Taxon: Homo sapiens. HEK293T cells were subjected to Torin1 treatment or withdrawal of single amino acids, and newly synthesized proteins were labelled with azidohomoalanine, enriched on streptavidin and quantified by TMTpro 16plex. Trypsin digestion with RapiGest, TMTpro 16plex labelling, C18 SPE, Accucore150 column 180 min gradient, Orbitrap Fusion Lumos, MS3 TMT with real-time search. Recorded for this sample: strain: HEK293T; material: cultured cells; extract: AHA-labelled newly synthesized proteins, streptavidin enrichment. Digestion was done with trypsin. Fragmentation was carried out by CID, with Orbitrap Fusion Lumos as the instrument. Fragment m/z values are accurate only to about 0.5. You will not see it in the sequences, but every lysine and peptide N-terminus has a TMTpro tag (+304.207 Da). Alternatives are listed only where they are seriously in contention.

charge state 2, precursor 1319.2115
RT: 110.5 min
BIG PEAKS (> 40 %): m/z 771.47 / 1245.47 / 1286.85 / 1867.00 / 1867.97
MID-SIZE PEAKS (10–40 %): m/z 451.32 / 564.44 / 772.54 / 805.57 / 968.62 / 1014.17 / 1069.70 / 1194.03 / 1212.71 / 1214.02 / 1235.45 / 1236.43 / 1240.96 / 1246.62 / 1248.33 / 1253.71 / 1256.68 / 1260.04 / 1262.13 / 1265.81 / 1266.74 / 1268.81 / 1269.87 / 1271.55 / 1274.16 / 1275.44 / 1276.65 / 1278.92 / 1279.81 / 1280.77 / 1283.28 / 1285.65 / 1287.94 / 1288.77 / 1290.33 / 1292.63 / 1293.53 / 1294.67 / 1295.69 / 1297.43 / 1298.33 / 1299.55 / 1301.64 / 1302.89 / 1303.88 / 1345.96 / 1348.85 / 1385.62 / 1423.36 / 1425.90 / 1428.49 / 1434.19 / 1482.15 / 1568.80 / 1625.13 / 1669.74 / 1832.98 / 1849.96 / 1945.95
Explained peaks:
| m/z | ion |
|---|---|
| 451.32 | y1 |
| 564.44 | y2 |
| 771.47 | b4 |
| 772.54 | b4 iso1 |
| 805.57 | y4 |
| 968.62 | y5 |
| 1069.70 | y6 |
| 1212.71 | b8 |
| 1279.81 | y8-17 |
| 1280.77 | y8-17 iso1 |
| 1425.90 | y9 |
| 1568.80 | b11 |
| 1669.74 | b12 |
| 1832.98 | b13 |
| 1849.96 | y13-17 |
| 1867.00 | y13 |
| 1867.97 | y13 iso1 |
| 1945.95 | b14 |
Sequences that fit:
* GFFDPNTEENLTYLQLK	0.90
Mods: only the fixed ones | Formula: C109[13C]14H187N23[15N]4O36 | Monoisotopic mass: 2636.3983 Da | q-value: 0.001 | From protein: Desmoplakin (DSP, P15924) | Order taken from the database: G1-D4, P5-E8, E9-L11